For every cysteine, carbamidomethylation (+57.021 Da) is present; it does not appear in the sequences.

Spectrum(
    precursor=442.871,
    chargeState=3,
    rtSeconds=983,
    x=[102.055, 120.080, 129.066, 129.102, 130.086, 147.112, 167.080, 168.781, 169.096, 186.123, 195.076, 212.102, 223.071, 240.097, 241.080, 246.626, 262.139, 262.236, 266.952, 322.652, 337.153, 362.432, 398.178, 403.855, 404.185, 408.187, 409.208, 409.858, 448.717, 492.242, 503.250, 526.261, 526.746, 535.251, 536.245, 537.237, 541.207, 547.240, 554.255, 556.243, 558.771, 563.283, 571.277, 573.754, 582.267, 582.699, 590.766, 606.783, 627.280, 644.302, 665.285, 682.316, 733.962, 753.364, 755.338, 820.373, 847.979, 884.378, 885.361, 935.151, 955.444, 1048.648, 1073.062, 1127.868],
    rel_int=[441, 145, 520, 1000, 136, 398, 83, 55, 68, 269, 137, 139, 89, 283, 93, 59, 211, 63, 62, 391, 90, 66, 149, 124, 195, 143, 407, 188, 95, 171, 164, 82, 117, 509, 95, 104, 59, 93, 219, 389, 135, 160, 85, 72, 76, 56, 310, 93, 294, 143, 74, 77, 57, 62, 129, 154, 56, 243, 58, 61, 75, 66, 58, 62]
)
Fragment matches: y1 +K 147.112; y2 +D 262.139; y3 +F 409.208; y4 +M(ox) 556.243; y5 +A 627.280; y6 +Q 755.338; y7 +E 884.378; y9^2 +GK 535.251; y1-H2O 129.102; y1-NH3 130.086; y4-CH4SO 492.242; y5-CH4SO 563.283; y9-CH4SO^2 503.250; y10-NH3^2 590.766; b2-H2O 240.097; b2-NH3 241.080; b5-H2O 554.255; b6-H2O 682.316; a1 102.055; internal-GK 186.123; immonium F 120.080
Best candidate: EQGKEQAM(ox)FDK
Estimated probability: 0.99
Mods: oxidation on M8
Share of listed intensity explained: 56%
Bond coverage: 8 of 10
Taxon: Homo sapiens
Residues the ladder does not order: E1-Q2, G3-K4

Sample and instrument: Sample source (organism): Homo sapiens. For digestion, trypsin was used. Fragmentation was done with HCD.